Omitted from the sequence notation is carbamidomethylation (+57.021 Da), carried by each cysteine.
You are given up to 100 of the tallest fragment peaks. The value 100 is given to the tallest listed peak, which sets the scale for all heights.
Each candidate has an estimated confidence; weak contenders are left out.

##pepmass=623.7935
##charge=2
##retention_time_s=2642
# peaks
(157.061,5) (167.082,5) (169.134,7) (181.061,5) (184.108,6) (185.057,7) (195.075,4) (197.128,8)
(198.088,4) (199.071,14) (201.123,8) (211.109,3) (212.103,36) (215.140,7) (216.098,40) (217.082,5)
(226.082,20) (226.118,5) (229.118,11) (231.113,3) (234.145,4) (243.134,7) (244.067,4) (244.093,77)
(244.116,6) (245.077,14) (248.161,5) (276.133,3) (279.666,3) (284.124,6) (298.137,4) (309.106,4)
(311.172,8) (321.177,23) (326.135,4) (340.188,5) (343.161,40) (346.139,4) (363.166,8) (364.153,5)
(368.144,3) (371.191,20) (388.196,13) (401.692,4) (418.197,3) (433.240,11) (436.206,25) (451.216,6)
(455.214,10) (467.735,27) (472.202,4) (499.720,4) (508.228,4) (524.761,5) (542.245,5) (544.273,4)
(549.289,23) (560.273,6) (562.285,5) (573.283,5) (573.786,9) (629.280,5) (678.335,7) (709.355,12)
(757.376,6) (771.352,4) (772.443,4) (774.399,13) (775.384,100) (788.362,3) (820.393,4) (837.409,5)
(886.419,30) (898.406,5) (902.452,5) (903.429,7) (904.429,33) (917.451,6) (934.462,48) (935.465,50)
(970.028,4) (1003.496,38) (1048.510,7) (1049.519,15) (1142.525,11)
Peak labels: {"234.145": "y_2 +SK", "321.177": "y_3 +S", "436.206": "y_4 +N[+0.9840]", "549.289": "y_5 +L", "678.335": "y_6 +E", "775.384": "y_7 +P", "388.196": "y_7^2", "904.429": "y_8 +E", "1003.496": "y_9 +V", "244.093": "b_2 +NE", "343.161": "b_3 +V", "472.202": "b_4 +E", "418.197": "y_4-18", "757.376": "y_7-18", "886.419": "y_8-18", "226.082": "b_2-18", "326.135": "b_3-17", "216.098": "a_2", "201.123": "internal-EV-28", "211.109": "internal-EV-18", "215.140": "internal-EL-28", "229.118": "internal-EV", "243.134": "internal-EL", "340.188": "internal-PEL", "455.214": "internal-EVEP", "542.245": "internal-PELN[+0.9840]S", "629.280": "internal-PELN[+0.9840]SS"}
Best hit: NEVEPELN[+0.9840]SSK, probability 99%
Chemical formula: C51H83N13O23 | Mass error: -0.0 ppm | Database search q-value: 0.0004 | Protein match: Ketol-acid reductoisomerase (NADP(+)) (ilvC, O67289) | Protein positions: 92-102 | Species: Aquifex aeolicus

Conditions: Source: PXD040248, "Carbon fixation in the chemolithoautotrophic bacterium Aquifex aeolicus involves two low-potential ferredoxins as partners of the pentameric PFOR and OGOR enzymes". Organism: Aquifex aeolicus. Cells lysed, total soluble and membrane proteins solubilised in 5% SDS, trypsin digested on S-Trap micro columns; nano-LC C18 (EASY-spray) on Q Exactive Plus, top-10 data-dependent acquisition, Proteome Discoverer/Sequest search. Experimental condition: strain: VF5; material: cells; medium: SME mineral medium with thiosulfate under H2/CO2; time: late exponential phase; extract: total protein extract (5% SDS), S-Trap digestion. enzyme=trypsin. The peptide ions were fragmented by HCD.